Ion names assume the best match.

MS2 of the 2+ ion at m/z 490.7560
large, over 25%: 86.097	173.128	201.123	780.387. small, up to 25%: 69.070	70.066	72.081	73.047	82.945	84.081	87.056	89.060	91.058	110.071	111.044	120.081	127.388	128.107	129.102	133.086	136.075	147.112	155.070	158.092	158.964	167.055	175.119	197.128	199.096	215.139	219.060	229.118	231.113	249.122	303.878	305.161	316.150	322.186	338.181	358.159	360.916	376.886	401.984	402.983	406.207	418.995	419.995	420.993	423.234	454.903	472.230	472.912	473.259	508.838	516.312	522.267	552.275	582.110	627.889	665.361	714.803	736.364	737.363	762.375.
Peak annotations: 86.10 imm L/I, 120.08 imm F, 158.09 y1-NH3, 173.13 a2, 175.12 y1, 201.12 b2, 229.12 int(ID), 231.11 int(TF-H2O), 249.12 int(TF), 305.16 y2-NH3, 316.15 b3, 322.19 y2, 358.16 int(DIE), 406.21 y3-NH3, 423.23 y3, 552.28 y4, 665.36 y5, 762.38 y6-H2O, 780.39 y6
Peptide matches:
1. SIDIETFR (99%)
Elemental formula: C43H69N11O15; Calculated monoisotopic mass: 979.4975 Da; Precursor error: -0.0 ppm; Bonds covered: 6 of 7; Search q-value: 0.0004; Protein: Uncharacterized protein (NVIE_012380, A0A060HQN3); Organism: Nitrososphaera viennensis; Measured neutral mass: 979.497 Da; Residues the ladder does not order: S1-I2

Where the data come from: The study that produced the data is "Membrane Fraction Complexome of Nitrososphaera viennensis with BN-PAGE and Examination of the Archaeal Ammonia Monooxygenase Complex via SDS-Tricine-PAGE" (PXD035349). The sample analysed here came from Nitrososphaera viennensis EN76. Sample details: strain: EN76; material: membrane fraction; medium: freshwater medium with ammonium chloride and pyruvate; setting: continuous bioreactor culture; extract: n-dodecyl-beta-D-maltoside solubilised membrane proteins, gel bands. The protein sample was treated with trypsin for digestion. Instrument used: Q Exactive HF. Note that fragments of known charge are reported as if singly charged.